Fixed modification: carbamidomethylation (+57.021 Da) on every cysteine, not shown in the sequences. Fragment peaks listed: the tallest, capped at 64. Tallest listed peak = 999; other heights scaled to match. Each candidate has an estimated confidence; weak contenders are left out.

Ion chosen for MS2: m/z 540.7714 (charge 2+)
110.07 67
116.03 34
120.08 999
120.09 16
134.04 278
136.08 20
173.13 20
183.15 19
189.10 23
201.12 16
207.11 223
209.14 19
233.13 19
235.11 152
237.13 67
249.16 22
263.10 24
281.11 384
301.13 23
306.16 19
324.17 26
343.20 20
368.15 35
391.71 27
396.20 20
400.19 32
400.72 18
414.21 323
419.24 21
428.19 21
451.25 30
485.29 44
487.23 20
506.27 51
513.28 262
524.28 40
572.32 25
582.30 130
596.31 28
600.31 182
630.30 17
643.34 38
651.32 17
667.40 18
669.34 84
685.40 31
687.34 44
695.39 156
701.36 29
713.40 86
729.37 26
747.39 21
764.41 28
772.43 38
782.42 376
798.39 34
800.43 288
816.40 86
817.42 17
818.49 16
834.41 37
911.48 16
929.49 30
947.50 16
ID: LYHVSISFD, probability 99%
Modified residues: none
Chemical formula: C51H73N11O15
Explained intensity: 85%
Bond coverage: 6 of 8
Measured neutral mass: 1079.528 Da
Peak assignments: {"Imm-H": 110.07, "y1-H2O": 116.03, "Imm-F": 120.08, "y1": 134.04, "Imm-Y": 136.08, "internal SI-CO": 173.13, "internal SI": 201.12, "internal SF-CO": 207.11, "internal HV-CO": 209.14, "internal SF": 235.11, "internal HV": 237.13, "a2": 249.16, "y2-H2O": 263.10, "y2": 281.11, "internal YH": 301.13, "internal HVS-H2O": 306.16, "internal HVS": 324.17, "y3": 368.15, "b7-H2O²⁺": 391.71, "b3-H2O": 396.20, "internal YHV": 400.19, "b7²⁺": 400.72, "b3": 414.21, "a4": 485.29, "internal YHVS": 487.23, "b4": 513.28, "a5": 572.32, "b5-H2O": 582.30, "b5": 600.31, "a6": 685.40, "b6-H2O": 695.39, "b6": 713.40, "a7": 772.43, "b7-H2O": 782.42, "b7": 800.43, "b8-H2O": 929.49, "b8": 947.50}

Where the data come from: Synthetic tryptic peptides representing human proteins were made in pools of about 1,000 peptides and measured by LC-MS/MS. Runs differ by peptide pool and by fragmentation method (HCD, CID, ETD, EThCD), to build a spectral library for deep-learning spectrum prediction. The sample: run type: standard; material: synthetic tryptic peptide pool. Acquired on Orbitrap Fusion ETD with HCD. No biological sample was used; the peptides were synthesised.